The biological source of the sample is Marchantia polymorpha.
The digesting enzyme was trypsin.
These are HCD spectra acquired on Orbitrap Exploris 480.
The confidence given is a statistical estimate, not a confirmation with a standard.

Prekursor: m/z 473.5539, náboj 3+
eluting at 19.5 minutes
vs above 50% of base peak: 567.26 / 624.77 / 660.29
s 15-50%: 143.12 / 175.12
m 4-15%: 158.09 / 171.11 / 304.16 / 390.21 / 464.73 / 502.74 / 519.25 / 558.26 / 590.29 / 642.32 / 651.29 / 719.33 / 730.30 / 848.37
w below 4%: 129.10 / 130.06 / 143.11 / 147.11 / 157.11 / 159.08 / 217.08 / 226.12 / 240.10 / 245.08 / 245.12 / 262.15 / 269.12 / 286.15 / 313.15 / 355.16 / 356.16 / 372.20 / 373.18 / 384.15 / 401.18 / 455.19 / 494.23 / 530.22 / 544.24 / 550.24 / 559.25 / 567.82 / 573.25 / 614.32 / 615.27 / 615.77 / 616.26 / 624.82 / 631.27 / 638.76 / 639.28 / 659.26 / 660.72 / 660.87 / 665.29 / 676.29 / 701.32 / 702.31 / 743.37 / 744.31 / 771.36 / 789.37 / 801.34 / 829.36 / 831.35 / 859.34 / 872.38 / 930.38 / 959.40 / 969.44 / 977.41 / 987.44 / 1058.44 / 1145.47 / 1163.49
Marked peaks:
a2: 143.12
y1-H2O: 157.11
y1-NH3: 158.09
b2: 171.11
y1: 175.12
int(DE-CO): 217.08
int(DE): 245.08
y2-NH3: 245.12
y2: 262.15
int(ER): 286.15
y3-H2O: 372.20
y3-NH3: 373.18
y3: 390.21
int(DER): 401.18
y8-NH3²⁺: 494.23
y8²⁺: 502.74
y4: 519.25
int(DERE): 530.22
int(EREE): 544.24
y9-H2O²⁺: 558.26
y9²⁺: 567.26
y5: 590.29
y10-H2O²⁺: 615.77
y10-NH3²⁺: 616.26
y10²⁺: 624.77
y11-H2O²⁺: 651.29
y11²⁺: 660.29
y6-H2O: 701.32
y6-NH3: 702.31
y6: 719.33
b7: 829.36
y7-NH3: 831.35
y7: 848.37
y8-NH3: 987.44
Shortlist:
- VADEREEAEQSR: high, 99%
Molecular formula: C55H91N19O25
Theoretical neutral mass: 1417.6433 Da
Share of listed intensity explained: 80%
Backbone bonds with an ion: 11 of 11
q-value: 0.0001
Precursor neutral mass: 1417.640 Da
Residues the ladder does not order: none